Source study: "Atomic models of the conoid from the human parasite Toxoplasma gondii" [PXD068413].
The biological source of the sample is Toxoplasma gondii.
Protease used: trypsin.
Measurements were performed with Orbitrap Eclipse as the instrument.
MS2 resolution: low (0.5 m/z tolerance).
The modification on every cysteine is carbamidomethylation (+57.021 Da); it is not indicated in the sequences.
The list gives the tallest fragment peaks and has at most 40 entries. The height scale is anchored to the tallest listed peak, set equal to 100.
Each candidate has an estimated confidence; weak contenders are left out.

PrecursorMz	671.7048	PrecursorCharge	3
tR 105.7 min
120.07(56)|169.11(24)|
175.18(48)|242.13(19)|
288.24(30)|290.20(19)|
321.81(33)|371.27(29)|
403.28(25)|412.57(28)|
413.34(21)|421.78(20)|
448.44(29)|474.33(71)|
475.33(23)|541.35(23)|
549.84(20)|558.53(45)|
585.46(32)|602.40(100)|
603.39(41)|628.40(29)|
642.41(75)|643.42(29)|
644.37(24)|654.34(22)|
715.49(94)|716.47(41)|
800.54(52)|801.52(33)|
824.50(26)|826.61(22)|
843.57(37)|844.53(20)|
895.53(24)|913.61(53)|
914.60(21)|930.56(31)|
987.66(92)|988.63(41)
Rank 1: LGISQELTALGSQLQALDR
Match probability: 99%
Close rivals: -
Elemental formula: C86H149N25O30 | Share of listed intensity explained: 60% | Species: Toxoplasma gondii
Interpreted peaks:
m/z 175.18: y1
m/z 290.20: y2
m/z 403.28: y3
m/z 474.33: y4
m/z 602.40: y5
m/z 715.49: y6
m/z 843.57: y7
m/z 930.56: y8
m/z 987.66: y9
m/z 371.27: b4
m/z 628.40: b6
m/z 913.61: b9
m/z 824.50: b8-H2O
m/z 895.53: b9-H2O
m/z 448.44: b9-H2O++
m/z 475.33: y4 isotope
m/z 603.39: y5 isotope
m/z 716.47: y6 isotope
m/z 844.53: y7 isotope
m/z 914.60: b9 isotope
m/z 988.63: y9 isotope